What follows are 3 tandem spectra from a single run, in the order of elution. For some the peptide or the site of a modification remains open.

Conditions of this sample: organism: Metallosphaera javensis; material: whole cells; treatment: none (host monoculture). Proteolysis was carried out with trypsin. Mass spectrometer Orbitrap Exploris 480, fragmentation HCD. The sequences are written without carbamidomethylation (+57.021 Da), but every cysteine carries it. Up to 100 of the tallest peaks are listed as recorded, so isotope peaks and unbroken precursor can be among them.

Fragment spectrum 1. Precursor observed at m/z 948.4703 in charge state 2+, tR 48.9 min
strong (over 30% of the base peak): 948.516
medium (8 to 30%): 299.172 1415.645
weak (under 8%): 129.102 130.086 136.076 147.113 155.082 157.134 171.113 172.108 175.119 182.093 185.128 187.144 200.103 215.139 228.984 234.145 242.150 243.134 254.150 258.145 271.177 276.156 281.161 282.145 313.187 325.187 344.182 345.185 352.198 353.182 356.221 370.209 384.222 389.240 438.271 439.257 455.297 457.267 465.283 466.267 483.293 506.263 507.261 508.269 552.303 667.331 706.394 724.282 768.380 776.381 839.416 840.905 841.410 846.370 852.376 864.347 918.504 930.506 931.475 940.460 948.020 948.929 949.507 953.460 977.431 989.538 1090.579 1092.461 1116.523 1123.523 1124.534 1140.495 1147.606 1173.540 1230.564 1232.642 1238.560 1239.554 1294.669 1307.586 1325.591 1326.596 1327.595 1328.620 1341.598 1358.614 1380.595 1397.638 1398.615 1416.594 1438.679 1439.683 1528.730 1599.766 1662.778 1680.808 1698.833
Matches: {"TIELISN[+0.9840]GTIKEDMDSK isolated at M+1": "90%"}
Formula: C79H135N19O32S | Bonds covered: 10 of 16
Marked peaks:
129.102 → y1-H2O+
130.086 → y1-NH3+
147.113 → y1+
187.144 → a2+
215.139 → b2+
234.145 → y2+
344.182 → b3+
345.185 → b3+ isotope
439.257 → b4-H2O+
457.267 → b4+
724.282 → y6+
776.381 → y14++
840.905 → y15++
841.410 → y15++ isotope
852.376 → y7+
1123.523 → y10+
1124.534 → y10+ isotope
1238.560 → y11+
1239.554 → y11+ isotope
1307.586 → y12-H2O+
1325.591 → y12+
1326.596 → y12+ isotope
1327.595 → y12+ 2nd isotope
1438.679 → y13+
1439.683 → y13+ isotope
1662.778 → y15-H2O+
1680.808 → y15+

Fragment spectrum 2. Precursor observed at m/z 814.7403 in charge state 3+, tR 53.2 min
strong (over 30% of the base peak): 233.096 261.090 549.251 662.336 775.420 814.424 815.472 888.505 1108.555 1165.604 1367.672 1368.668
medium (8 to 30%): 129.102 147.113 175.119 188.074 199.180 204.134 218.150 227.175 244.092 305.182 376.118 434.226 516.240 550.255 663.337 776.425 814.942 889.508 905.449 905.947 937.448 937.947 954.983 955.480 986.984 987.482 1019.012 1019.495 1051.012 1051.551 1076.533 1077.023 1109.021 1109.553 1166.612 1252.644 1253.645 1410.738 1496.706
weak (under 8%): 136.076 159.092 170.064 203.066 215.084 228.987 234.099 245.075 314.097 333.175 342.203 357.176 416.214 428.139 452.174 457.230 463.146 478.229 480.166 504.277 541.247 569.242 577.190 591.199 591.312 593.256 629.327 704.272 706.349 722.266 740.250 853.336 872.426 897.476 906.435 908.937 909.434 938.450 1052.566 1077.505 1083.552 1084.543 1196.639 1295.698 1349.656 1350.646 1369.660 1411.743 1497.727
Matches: {"LLN[+0.9840]GAVGGSRPVTAEM[+15.9949]GWLPEDR": "98%"}
Formula: C105H168N30O35S | Precursor mass error: -0.8 ppm | Bonds covered: 9 of 22
Marked peaks:
159.092 → imm. W
175.119 → y1+
199.180 → a2+
227.175 → b2+
342.203 → b3+
516.240 → y4+
629.327 → y5+
872.426 → y7+
905.449 → y17-CH4SO++
905.947 → y17-CH4SO++ isotope
908.937 → y16++
909.434 → y16++ isotope
937.448 → y17++
937.947 → y17++ isotope
938.450 → y17++ 2nd isotope
954.983 → b19-H2O++
955.480 → b19-NH3++
986.984 → y18++
987.482 → y18++ isotope
1019.012 → y20-CH4SO++
1051.012 → y20++

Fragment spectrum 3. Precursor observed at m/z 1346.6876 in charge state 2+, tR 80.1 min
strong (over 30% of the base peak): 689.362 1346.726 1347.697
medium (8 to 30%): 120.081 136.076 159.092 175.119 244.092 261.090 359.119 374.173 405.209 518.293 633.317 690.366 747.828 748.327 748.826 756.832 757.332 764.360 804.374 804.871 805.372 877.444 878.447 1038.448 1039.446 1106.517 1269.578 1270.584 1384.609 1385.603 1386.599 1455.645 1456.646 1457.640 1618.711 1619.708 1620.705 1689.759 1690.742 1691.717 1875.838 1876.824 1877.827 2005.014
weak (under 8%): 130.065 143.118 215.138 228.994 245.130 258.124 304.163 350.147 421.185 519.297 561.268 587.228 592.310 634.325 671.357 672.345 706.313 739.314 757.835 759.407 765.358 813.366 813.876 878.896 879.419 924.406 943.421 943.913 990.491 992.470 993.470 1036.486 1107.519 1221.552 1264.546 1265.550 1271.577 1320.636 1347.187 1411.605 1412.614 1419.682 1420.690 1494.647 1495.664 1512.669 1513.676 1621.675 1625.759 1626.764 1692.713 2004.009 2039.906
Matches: no confident match